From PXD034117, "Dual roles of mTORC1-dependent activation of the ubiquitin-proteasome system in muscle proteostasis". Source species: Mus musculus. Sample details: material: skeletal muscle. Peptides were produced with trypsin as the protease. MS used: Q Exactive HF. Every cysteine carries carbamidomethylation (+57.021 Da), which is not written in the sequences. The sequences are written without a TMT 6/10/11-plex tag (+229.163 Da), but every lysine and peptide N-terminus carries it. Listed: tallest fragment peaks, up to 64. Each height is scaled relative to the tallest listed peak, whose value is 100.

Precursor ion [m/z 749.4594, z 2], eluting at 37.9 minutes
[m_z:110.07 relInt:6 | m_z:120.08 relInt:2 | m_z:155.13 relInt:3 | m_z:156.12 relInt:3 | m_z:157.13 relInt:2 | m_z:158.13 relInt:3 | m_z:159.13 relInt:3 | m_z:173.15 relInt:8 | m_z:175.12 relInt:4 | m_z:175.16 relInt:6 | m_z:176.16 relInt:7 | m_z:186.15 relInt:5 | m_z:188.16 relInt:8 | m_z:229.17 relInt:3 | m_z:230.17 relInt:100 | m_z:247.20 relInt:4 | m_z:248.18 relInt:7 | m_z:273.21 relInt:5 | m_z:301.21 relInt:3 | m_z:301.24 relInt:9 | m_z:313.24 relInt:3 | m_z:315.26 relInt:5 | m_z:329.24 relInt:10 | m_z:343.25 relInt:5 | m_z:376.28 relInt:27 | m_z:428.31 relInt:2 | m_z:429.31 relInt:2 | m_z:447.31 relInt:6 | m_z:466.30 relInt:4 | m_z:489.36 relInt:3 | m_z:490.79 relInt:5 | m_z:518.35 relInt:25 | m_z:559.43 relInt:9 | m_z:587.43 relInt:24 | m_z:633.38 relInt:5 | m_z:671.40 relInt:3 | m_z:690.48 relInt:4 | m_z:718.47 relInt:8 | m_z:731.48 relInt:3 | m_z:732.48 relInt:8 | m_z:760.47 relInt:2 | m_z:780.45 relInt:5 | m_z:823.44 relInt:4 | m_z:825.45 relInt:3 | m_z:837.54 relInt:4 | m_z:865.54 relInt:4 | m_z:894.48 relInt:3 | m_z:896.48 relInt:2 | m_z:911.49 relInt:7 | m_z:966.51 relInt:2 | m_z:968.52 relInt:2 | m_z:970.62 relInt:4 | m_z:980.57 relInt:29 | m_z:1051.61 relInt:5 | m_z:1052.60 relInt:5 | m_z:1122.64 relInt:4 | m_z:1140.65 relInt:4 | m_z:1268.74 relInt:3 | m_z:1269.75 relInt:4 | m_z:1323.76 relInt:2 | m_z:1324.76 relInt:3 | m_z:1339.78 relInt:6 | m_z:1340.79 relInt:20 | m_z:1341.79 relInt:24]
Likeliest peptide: KMFDAAK
Estimated confidence: secure, 99%
Other candidates: none in contention
Modified residues: only the fixed ones; Formula: C60[13C]12H119N12[15N]3O16S; Share of listed intensity explained: 56%; Organism: Mus musculus; Observed mass: 1496.904 Da
Peaks accounted for: 120.08 is imm. F; 230.17 is cleaved tag; 376.28 is y1; 429.31 is y2-H2O; 447.31 is y2; 490.79 is b4++; 518.35 is y3; 559.43 is a1; 587.43 is b1; 633.38 is y4; 690.48 is a2; 718.47 is b2; 780.45 is y5; 837.54 is a3; 865.54 is b3; 911.49 is y6; 980.57 is b4; 1051.61 is b5; 1052.60 is b5 M+1; 1122.64 is b6